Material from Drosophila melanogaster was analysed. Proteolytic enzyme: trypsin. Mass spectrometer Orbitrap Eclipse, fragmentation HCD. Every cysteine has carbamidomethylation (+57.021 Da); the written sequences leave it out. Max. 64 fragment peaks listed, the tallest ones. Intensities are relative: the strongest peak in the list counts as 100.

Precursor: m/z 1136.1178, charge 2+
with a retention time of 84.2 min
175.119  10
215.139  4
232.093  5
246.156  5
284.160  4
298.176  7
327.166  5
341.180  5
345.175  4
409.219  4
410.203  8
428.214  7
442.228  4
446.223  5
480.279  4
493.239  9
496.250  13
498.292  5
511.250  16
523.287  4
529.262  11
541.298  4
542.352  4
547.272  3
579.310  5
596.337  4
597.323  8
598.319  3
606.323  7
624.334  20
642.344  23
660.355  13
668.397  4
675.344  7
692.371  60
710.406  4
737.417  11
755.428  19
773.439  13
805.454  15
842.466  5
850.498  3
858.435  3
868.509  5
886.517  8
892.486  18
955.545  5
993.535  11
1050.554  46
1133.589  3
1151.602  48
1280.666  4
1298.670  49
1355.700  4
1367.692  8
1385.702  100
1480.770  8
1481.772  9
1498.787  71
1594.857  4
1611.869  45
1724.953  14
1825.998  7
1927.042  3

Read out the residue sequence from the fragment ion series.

At charge 2+, a precursor m/z of 1136.1178 gives a neutral mass of 2270.221 Da.

Beginning at water plus a proton (19.018), read the y ions from the C-terminus:
y1 175.119: +156.101 = R
y2 246.156: +71.037 = A
y3 409.219: +163.063 = Y
y4 496.250: +87.031 = S
y6 692.371: +196.121 = a gap (could be P + V, in either order)
y7 805.454: +113.083 = L/I
y8 892.486: +87.032 = S
y9 993.535: +101.049 = T
y10 1050.554: +57.019 = G
y11 1151.602: +101.048 = T
y12 1298.670: +147.068 = F
y13 1385.702: +87.032 = S
y14 1498.787: +113.085 = L/I
y15 1611.869: +113.082 = L/I
y16 1724.953: +113.084 = L/I
y17 1825.998: +101.045 = T
y18 1927.042: +101.044 = T
The whole peptide (MH+) lies 344.19 above the last y ion, matching an unread stretch

b series, read from the N-terminus, beginning at a proton (1.007):
b(n) 232.093: +231.086 = a gap (could be A + C(+57.02), in either order)
b(n) 345.175: +113.082 = L/I
b(n) 446.223: +101.048 = T
b(n) 547.272: +101.049 = T
b(n) 660.355: +113.083 = L/I
b(n) 773.439: +113.084 = L/I
b(n) 886.517: +113.078 = L/I

What the steps support is [231.086 Da]LTTLLLSFTGTSL[196.121 Da]SYAR; they leave the rest open. Leu and Ile weigh the same, so both are written L.

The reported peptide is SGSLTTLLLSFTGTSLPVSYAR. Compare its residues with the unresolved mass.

231.086: SGS, 231.086 by calculation
196.121: PV, 196.121 by calculation
Whole peptide: calculated 2270.216 Da, measured 2270.221.

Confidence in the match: 0.99
Ions assigned: y1 (175.119), int. LT (215.139), b3 (232.093), y2 (246.156), int. PVS (284.160), int. SLP (298.176), b4-H2O (327.166), b4 (345.175), y3 (409.219), b5-H2O (428.214), b5 (446.223), y4 (496.250), b6-H2O (529.262), b6 (547.272), b7-H2O (642.344), b7 (660.355), y6-NH3 (675.344), y6 (692.371), b8-H2O (755.428), b8 (773.439), y7 (805.454), b9-H2O (868.509), b9 (886.517), y8 (892.486), b10-H2O (955.545), y9 (993.535), y10 (1050.554), y11-H2O (1133.589), y11 (1151.602), y12-H2O (1280.666), y12 (1298.670), y13-H2O (1367.692), y13 (1385.702), y14-H2O (1480.770), y14-NH3 (1481.772), y14 (1498.787), y15-NH3 (1594.857), y15 (1611.869), y16 (1724.953), y17 (1825.998), y18 (1927.042)